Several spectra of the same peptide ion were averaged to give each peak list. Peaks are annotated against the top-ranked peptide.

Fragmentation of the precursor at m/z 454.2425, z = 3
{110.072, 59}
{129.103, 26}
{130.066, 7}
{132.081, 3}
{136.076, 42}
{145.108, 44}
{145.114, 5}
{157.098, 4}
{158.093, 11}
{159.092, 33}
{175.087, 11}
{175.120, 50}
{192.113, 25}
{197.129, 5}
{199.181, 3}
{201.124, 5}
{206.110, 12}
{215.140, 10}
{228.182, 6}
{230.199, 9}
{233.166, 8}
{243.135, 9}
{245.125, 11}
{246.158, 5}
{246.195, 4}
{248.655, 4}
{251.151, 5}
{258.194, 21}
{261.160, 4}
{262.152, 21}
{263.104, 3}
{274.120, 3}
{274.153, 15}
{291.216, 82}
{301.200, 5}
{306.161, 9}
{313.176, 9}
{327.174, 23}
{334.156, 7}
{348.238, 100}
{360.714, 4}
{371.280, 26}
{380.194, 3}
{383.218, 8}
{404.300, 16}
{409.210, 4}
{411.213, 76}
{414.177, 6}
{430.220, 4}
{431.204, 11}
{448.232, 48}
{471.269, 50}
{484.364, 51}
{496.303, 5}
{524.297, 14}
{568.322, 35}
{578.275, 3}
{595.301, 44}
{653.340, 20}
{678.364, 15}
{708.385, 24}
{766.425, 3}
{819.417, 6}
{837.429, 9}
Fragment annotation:
411.213 → b2
110.072 → imm H
175.120 → y1
448.232 → y3
595.301 → y4
145.108 → tag ion
159.092 → imm W
708.385 → y5
327.174 → b4^2+
262.152 → y2
653.340 → b4
274.153 → b1
524.297 → b3
206.110 → b2^2+
158.093 → y1-NH3
245.125 → y2-NH3
431.204 → y3-NH3
215.140 → internal-LE-CO
306.161 → internal-FW-CO
837.429 → y6
243.135 → internal-LE
383.218 → a2
233.166 → internal-LF-CO
334.156 → internal-FW
819.417 → y6-H2O
496.303 → a3
251.151 → internal-HL
246.158 → a1
261.160 → internal-LF
430.220 → y3-H2O
274.120 → internal-WS
380.194 → internal-HLE
766.425 → b5
578.275 → y4-NH3
ID: [+144.1021]-EHLELFWSR 0.99
Modified residues: an iTRAQ 4-plex tag on the N-terminus; Theoretical neutral mass: 1359.7057 Da

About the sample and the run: Taxon: Plasmodium falciparum. Ion dissociation was performed by HCD.